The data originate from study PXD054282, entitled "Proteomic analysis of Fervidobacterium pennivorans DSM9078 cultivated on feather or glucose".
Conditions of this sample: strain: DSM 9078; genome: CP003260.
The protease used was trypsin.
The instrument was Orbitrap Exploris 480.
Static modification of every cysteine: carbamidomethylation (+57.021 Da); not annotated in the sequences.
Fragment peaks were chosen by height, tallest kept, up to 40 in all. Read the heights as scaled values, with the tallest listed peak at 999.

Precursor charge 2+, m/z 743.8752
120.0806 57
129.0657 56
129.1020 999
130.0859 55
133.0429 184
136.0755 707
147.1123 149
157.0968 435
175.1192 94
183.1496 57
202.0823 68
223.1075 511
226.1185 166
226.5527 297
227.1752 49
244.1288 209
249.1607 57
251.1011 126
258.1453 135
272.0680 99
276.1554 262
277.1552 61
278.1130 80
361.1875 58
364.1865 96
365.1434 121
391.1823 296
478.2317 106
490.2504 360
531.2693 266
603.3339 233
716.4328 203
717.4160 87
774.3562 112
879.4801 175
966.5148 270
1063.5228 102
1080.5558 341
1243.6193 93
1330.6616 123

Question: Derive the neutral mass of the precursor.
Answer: In daltons, 1485.736, from (m/z − 1.00728) × 2.

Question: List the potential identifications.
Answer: GVSYNSYLIVDEK (0.99)

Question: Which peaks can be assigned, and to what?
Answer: a2+ (129.10) | Y immonium (136.08) | int(SY-CO) (223.11) | b2+ (157.10) | y4+ (490.25) | y9+ (1080.56) | y3+ (391.18) | y8+ (966.51) | y2+ (276.16) | y5+ (603.33) | b3+ (244.13) | y7+ (879.48) | b3-H2O+ (226.12) | y1+ (147.11) | y2-H2O+ (258.15) | int(SY) (251.10) | y11+ (1330.66) | int(SYN) (365.14) | int(NSYL) (478.23) | y9-NH3+ (1063.52) | int(SYL) (364.19) | y10+ (1243.62) | int(YN) (278.11) | int(NS) (202.08) | int(YL) (277.16) | int(YL-CO) (249.16) | y1-NH3+ (130.09) | int(LI) (227.18)

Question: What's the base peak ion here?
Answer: The peak at m/z 129.1020 is assigned to a2+, which represents the first 2 residues (GV), charge 1+, minus CO.

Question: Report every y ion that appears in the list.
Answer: y1, y2, y3, y4, y5, y7, y8, y9, y10 and y11.

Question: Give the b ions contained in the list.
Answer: b2 and b3.